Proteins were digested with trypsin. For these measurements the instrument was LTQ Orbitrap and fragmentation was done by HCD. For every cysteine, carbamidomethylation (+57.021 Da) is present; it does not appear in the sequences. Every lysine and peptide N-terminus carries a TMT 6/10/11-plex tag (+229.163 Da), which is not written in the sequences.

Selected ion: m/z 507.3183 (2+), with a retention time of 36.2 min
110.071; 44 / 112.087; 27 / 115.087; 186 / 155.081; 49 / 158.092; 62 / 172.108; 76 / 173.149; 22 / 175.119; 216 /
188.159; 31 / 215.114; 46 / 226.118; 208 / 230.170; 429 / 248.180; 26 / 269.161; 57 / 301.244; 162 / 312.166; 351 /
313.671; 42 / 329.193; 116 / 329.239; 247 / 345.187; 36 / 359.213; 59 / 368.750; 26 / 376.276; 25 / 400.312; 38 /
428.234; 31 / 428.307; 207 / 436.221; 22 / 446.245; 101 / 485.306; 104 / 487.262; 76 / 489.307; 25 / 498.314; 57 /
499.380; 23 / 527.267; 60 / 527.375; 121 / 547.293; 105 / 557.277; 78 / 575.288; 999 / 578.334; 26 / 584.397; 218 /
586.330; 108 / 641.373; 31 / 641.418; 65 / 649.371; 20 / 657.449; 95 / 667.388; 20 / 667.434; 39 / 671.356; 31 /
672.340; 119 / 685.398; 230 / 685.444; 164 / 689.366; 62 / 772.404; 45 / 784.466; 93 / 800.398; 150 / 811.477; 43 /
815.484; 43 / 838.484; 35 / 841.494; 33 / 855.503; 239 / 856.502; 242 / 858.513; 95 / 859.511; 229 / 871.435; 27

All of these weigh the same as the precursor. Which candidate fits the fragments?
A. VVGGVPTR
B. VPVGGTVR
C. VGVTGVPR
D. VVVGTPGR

Candidate D, VVVGTPGR.

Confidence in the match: secure
Marked peaks: Imm-R-NH3 (112.087) | y1-NH3+ (158.092) | y1+ (175.119) | y2-NH3+ (215.114) | intact tag (230.170) | a1+ (301.244) | y3-NH3+ (312.166) | y3+ (329.193) | b1+ (329.239) | a2+ (400.312) | b2+ (428.307) | y5+ (487.262) | precursor-H2O++ (498.314) | a3+ (499.380) | b3+ (527.375) | b4+ (584.397) | y6+ (586.330) | a5+ (657.449) | y7-H2O+ (667.388) | b5-H2O+ (667.434) | y7+ (685.398) | b5+ (685.444)